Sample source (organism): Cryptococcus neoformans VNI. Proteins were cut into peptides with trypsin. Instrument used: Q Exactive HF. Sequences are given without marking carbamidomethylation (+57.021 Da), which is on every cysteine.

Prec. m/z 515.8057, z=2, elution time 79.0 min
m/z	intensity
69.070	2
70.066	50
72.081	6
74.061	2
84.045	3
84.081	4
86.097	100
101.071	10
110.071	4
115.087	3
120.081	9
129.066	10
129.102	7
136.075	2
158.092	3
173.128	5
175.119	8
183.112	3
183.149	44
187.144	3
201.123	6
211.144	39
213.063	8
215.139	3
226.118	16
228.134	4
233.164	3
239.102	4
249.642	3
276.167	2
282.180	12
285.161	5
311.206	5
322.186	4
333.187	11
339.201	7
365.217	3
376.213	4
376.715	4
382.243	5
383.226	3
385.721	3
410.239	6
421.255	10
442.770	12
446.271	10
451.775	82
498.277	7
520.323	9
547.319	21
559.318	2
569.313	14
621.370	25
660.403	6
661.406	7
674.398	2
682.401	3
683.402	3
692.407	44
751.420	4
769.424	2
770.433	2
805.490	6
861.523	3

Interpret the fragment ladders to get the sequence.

The precursor ion (m/z 515.8057, charge 2+) has a neutral mass of 1029.597 Da.

y ladder as read from the C-terminus, with water plus a proton (19.018) as the base:
y1 175.119: +156.101 = R
y2 322.186: +147.067 = F
y3 421.255: +99.069 = V
y4 520.323: +99.068 = V
y5 621.370: +101.047 = T
y6 692.407: +71.037 = A
y7 805.490: +113.083 = L/I
The gap from the last y ion to the whole peptide (MH+) is 225.11, which corresponds to a gap that could be P + Q

b series | from N-terminus | start H+ (1.007):
b 129.066: +128.059 = a gap that could be Q, or A + G
b 226.118: +97.052 = P
b 339.201: +113.083 = L/I
b 410.239: +71.038 = A

Putting the steps together: [128.059]PLATVVFR. This is not a full sequence. Each L may be isoleucine.

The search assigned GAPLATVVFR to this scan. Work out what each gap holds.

128.059: GA, 128.059 by calculation
Calculated mass 1029.597 Da; observed 1029.597 Da.

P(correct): 99%
Marked peaks: 86.097 [Imm-L/I], 451.775 [y_8++], 70.066 [Imm-P], 183.149 [internal PL-CO], 692.407 [y_6], 211.144 [internal PL], 621.370 [y_5], 226.118 [b_3], 282.180 [internal APL], 442.770 [y_8-H2O++], 101.071 [a_2], 421.255 [y_3], 129.066 [b_2], 520.323 [y_4], 120.081 [Imm-F], 175.119 [y_1], 339.201 [b_4], 805.490 [y_7], 201.123 [internal TV], 72.081 [Imm-V], 410.239 [b_5], 311.206 [a_4], 382.243 [a_5], 173.128 [internal TV-CO], 322.186 [y_2], 158.092 [y_1-NH3], 383.226 [internal PLAT], 183.112 [internal TV-H2O], 74.061 [Imm-T], 674.398 [y_6-H2O]
Another precursor seems to contribute: RVNQAISLLTIGTR (3+, m/z 514.64): 276.167 [y_2], 333.187 [y_3], 446.271 [y_4], 498.277 [b_4], 547.319 [y_5], 569.313 [b_5], 660.403 [y_6], 682.401 [b_6], 769.424 [b_7]